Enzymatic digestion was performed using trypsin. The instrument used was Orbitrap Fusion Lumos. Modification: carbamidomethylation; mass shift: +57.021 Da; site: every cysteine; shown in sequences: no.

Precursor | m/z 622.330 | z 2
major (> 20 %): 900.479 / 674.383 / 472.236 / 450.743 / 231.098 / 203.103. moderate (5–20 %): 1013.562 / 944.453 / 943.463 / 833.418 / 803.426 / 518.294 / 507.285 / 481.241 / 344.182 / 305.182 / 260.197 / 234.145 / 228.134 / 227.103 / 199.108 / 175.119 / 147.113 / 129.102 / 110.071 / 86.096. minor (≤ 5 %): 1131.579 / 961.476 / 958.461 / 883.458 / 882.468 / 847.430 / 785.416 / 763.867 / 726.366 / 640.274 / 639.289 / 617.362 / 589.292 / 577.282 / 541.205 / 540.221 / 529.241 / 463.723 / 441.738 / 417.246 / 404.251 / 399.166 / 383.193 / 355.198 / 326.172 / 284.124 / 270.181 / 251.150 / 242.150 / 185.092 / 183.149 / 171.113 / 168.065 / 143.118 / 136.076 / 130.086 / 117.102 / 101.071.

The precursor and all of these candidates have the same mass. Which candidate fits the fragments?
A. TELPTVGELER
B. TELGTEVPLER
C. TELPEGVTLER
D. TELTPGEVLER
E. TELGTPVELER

Candidate C. Matching the b and y ions to the spectrum gives 9 for A, 8 for B, 13 for C, 8 for D and 8 for E.

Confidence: 99%
Peaks accounted for: 86.096 [immonium L/I], 175.119 [y1+], 199.108 [internal PE-CO], 203.103 [a2+], 227.103 [internal PE], 231.098 [b2+], 284.124 [internal PEG], 326.172 [b3-H2O+], 344.182 [b3+], 383.193 [internal PEGV], 417.246 [y3+], 441.738 [y8-H2O++], 450.743 [y8++], 507.285 [y9++], 518.294 [y4+], 617.362 [y5+], 674.383 [y6+], 726.366 [b7+], 785.416 [y7-H2O+], 803.426 [y7+], 882.468 [y8-H2O+], 883.458 [y8-NH3+], 900.479 [y8+], 1013.562 [y9+]